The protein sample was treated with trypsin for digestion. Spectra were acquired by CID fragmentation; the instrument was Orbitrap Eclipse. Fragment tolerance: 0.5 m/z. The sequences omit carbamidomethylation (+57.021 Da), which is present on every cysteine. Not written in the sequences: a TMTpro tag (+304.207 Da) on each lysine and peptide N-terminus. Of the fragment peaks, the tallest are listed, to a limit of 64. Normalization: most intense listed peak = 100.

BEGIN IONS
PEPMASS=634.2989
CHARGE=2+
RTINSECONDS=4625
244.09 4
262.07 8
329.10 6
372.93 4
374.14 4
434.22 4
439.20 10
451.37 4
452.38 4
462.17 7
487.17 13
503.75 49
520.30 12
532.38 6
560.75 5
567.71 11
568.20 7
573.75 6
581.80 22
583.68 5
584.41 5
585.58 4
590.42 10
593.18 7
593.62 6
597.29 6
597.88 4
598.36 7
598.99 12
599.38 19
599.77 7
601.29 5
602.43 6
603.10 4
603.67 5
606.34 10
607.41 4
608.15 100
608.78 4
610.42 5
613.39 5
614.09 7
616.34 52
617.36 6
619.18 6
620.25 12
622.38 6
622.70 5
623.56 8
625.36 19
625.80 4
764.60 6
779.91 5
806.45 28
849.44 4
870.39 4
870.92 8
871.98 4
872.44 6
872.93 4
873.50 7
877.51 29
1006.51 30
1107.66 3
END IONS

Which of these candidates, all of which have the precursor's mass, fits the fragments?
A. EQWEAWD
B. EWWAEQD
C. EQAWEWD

EWWAEQD, listed as B.

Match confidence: fairly high
Peaks accounted for:
- y2-H2O, 244.09
- y2, 262.07
- b1, 434.22
- y4, 462.17
- b2-H2O, 602.43
- b2, 620.25
- prec-H2O²⁺, 625.36
- b3, 806.45
- a4, 849.44
- b4, 877.51
- b5, 1006.51